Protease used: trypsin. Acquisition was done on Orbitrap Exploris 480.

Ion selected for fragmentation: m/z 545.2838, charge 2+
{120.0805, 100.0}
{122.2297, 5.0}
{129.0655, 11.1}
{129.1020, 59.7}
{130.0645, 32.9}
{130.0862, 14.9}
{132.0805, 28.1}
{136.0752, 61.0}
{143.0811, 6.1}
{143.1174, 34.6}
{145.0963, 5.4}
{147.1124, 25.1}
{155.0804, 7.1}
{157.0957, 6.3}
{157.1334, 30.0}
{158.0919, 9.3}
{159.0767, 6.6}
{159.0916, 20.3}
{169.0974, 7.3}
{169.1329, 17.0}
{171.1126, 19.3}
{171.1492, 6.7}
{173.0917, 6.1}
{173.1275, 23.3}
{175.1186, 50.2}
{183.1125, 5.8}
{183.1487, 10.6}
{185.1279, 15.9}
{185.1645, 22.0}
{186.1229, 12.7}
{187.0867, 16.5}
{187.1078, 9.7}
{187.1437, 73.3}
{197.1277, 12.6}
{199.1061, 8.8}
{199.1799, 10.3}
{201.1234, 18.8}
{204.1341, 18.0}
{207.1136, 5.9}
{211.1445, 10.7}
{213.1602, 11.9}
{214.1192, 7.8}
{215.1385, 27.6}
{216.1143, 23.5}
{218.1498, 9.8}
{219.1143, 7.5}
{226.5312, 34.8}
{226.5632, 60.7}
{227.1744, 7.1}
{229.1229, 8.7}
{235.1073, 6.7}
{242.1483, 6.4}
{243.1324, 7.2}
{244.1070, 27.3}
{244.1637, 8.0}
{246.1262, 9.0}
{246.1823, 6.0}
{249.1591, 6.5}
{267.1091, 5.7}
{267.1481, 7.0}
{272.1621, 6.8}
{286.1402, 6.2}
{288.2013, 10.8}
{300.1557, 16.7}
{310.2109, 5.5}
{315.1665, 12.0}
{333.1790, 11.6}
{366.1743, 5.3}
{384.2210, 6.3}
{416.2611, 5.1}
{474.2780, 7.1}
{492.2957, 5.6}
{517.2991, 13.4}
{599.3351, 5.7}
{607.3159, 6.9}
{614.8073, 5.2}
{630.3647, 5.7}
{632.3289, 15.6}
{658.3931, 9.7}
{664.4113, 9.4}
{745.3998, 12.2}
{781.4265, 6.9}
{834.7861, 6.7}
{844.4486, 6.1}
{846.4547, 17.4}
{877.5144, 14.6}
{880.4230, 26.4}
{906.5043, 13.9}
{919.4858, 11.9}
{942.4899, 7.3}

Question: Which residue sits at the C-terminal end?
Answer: K, that is, lysine.

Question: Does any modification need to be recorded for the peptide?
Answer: None to report.

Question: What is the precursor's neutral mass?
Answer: 1088.553 Da = 2 × (m/z − 1.00728).

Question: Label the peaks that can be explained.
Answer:
y1: 147.1124
y2: 204.1341
y3: 333.1790
y5: 517.2991
y6: 632.3289
y7: 745.3998
y8: 846.4547
b2: 244.1070
y1-H2O: 129.1020
y1-NH3: 130.0862
y2-H2O: 186.1229
y2-NH3: 187.1078
y3-H2O: 315.1665
a2: 216.1143
immonium W: 159.0916

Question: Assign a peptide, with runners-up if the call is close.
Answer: GWTIDALEGK
Confidence: confident

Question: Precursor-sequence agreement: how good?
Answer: With a calculated m/z of 545.2824, the error comes to +2.6 ppm.

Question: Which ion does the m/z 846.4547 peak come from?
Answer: m/z: 846.4547 | Ion: y8 | Description: the last 8 residues (TIDALEGK), charge 1+

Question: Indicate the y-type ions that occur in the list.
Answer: y1, y2, y3, y5, y6, y7 and y8.